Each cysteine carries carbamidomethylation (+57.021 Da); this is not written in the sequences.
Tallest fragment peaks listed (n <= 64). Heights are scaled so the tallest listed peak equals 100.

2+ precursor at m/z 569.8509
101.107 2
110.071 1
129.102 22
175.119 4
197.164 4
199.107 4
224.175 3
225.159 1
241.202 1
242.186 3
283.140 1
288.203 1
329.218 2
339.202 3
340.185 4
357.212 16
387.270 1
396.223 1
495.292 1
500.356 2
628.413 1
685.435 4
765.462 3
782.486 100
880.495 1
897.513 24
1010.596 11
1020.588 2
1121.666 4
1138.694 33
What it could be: {"KLDPGQLVLR": "firm, 99%"}
PTMs: none | Monoisotopic mass: 1137.6870 Da | Mass error: +0.2 ppm | Bonds covered: 9 of 9 | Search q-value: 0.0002 | Measured neutral mass: 1137.687 Da | Residues whose order the peaks leave open: none
Peak annotations: 175.119 (y1); 288.203 (y2); 387.270 (y3); 500.356 (y4); 628.413 (y5); 685.435 (y6); 782.486 (y7); 897.513 (y8); 1010.596 (y9); 242.186 (b2); 357.212 (b3); 765.462 (y7-NH3); 224.175 (b2-H2O); 225.159 (b2-NH3); 339.202 (b3-H2O); 340.185 (b3-NH3); 101.107 (a1); 329.218 (a3); 1138.694 (p); 283.140 (PGQ internal); 396.223 (PGQL internal); 495.292 (PGQLV internal)

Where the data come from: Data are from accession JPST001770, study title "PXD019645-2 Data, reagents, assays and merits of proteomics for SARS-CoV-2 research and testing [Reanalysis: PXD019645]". The protein sample was treated with trypsin for digestion. MS instrument: Orbitrap Fusion Lumos.